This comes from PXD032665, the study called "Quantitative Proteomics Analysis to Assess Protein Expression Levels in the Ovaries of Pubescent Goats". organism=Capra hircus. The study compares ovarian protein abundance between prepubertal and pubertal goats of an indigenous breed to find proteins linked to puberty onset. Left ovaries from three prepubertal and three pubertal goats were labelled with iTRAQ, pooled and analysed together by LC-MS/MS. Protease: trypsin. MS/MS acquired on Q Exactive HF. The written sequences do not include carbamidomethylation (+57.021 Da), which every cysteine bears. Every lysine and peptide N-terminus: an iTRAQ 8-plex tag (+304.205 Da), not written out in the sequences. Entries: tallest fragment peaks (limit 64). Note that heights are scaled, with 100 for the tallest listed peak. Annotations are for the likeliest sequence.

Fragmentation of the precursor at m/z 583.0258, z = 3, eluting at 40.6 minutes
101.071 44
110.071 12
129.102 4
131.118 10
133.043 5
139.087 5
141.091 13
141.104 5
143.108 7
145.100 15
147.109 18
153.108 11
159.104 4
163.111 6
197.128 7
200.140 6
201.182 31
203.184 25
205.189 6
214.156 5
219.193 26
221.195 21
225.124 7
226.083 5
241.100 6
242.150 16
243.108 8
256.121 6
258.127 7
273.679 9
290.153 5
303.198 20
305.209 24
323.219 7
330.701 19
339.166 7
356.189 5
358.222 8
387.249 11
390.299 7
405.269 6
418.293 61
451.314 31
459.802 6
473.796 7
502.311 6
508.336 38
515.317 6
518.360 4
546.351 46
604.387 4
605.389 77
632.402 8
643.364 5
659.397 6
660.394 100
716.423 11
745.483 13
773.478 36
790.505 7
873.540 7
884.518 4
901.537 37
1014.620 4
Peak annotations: imm Q at 101.071, internal LQ at 242.150, internal QN at 243.108, y3^2+ at 303.198, tag ion at 305.209, internal QNL at 356.189, a1 at 390.299, b1 at 418.293, y1 at 451.314, y2 at 508.336, a2 at 518.360, b2 at 546.351, y3 at 605.389, a3 at 632.402, b3-NH3 at 643.364, b3 at 660.394, y4-NH3 at 716.423, a4 at 745.483, b4 at 773.478, a5 at 873.540, b5 at 901.537, b6 at 1014.620
Potential peptides: {"LQNLQLQPGK": 0.99}
PTMs: only the fixed ones; Calculated monoisotopic mass: 1746.0613 Da; Precursor error: -3.3 ppm; Cleavages seen: 9 of 9; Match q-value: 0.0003; Protein: Sterol carrier protein 2 (SCP2, A0A452DRP4); Position in protein: 534-543; Taxon: Capra hircus; Observed mass: 1746.056 Da; Stretches of unproven order: none